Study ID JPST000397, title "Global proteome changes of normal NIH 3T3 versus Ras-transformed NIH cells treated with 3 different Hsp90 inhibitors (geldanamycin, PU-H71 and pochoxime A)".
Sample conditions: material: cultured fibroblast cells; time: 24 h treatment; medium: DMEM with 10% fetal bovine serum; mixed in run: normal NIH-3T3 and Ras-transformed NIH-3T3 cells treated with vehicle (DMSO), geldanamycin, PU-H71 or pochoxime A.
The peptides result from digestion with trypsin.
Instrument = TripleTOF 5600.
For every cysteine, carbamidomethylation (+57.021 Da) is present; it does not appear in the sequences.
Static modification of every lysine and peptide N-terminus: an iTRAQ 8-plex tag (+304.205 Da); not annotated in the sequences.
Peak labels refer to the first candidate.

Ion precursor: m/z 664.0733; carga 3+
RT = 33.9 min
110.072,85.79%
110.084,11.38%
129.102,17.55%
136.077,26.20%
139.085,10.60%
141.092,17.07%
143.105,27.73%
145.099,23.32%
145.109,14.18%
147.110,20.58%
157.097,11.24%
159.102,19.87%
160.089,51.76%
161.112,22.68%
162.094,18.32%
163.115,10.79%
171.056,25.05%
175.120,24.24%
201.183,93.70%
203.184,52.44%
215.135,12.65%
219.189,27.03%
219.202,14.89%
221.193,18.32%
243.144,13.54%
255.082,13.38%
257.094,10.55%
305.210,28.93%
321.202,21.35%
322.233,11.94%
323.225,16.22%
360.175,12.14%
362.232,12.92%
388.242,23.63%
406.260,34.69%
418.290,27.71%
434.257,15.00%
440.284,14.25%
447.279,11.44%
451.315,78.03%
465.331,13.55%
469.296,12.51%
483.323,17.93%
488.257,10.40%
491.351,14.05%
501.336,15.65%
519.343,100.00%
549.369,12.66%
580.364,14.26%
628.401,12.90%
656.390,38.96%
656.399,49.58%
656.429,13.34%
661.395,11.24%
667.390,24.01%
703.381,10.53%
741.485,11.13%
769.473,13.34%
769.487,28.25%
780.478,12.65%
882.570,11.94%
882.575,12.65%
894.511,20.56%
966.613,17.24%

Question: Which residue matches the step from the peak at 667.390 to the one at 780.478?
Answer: A residue mass of 113.084, that of leucine or isoleucine (L/I), matches the observed gap of 113.088.

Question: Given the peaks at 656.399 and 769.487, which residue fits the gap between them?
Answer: Peak-to-peak difference 113.088; matches leucine or isoleucine (L/I), residue mass 113.084.

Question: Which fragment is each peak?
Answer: 451.315 -> y1+, 580.364 -> y2+, 667.390 -> y3+, 780.478 -> y4+, 894.511 -> y5+, 406.260 -> b1+, 519.343 -> b2+, 656.399 -> b3+, 769.487 -> b4+, 882.570 -> b5+, 501.336 -> b2-H2O+, 491.351 -> a2+, 628.401 -> a3+, 110.072 -> immonium H, 305.210 -> whole tag

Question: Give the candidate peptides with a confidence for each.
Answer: TLHLLTLNLSEK
Confidence: near certain, 99%
Runners-up: none found

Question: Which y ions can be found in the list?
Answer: y1, y2, y3, y4 and y5.